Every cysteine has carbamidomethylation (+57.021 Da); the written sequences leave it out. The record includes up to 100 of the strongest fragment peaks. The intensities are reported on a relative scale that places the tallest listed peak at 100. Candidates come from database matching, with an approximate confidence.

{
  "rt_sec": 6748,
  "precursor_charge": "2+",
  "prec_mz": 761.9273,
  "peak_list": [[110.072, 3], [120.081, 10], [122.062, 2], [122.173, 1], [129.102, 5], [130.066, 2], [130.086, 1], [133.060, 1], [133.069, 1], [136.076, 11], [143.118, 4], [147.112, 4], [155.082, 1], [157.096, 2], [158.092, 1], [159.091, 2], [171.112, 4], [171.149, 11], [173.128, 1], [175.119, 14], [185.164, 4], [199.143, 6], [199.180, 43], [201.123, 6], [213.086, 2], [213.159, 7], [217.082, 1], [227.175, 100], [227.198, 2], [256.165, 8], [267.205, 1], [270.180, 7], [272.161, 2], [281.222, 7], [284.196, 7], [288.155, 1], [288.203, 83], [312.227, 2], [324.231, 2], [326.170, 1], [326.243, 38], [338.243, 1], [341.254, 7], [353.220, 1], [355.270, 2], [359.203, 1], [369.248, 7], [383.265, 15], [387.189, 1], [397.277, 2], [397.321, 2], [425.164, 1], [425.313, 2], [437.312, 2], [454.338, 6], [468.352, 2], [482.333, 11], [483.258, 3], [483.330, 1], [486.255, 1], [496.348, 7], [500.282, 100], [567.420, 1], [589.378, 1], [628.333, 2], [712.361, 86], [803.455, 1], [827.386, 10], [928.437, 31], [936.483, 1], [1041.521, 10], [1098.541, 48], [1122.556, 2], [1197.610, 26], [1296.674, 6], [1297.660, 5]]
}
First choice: LLVVGITDPDPDIR - 0.99
Modifications: none
Formula: C68H115N17O22
Calculated monoisotopic mass: 1521.8403 Da
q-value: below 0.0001
Protein match: Serine/threonine-protein kinase mTOR (Mtor, Q9JLN9)
Location: 659-672
Species: Mus musculus
Observed mass: 1521.840 Da
Fragment annotation: int VG-CO = 129.102, int GI-CO = 143.118, int VG = 157.096, y1-NH3 = 158.092, int GI = 171.112, int VV-CO = 171.149, y1 = 175.119, int LV-CO = 185.164, int VV = 199.143, a2 = 199.180, int DP = 213.086, int LV = 213.159, int TD = 217.082, b2 = 227.175, int VVG = 256.165, int VGI = 270.180, int GIT = 272.161, y2 = 288.203, int LVV = 312.227, int PDI = 326.170, b3 = 326.243, int LVVG = 369.248, int GITD = 387.189, int DPDP = 425.164, b4 = 425.313, a5 = 454.338, b5 = 482.333, y4-NH3 = 483.258, y4 = 500.282, y6 = 712.361, y7 = 827.386, y8 = 928.437, y9 = 1041.521, y10 = 1098.541, y11 = 1197.610, y12 = 1296.674

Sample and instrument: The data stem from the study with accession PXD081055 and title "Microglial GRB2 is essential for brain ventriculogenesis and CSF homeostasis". The sample under study is from Mus musculus. Recorded for this sample: material: whole brain; genotype: microglia-specific Grb2 knockout (Cx3cr1-Cre Grb2 fl/fl); health: hydrocephalus. The digestion used trypsin. The fragmentation method was HCD, and the measurements were made on Q Exactive Plus.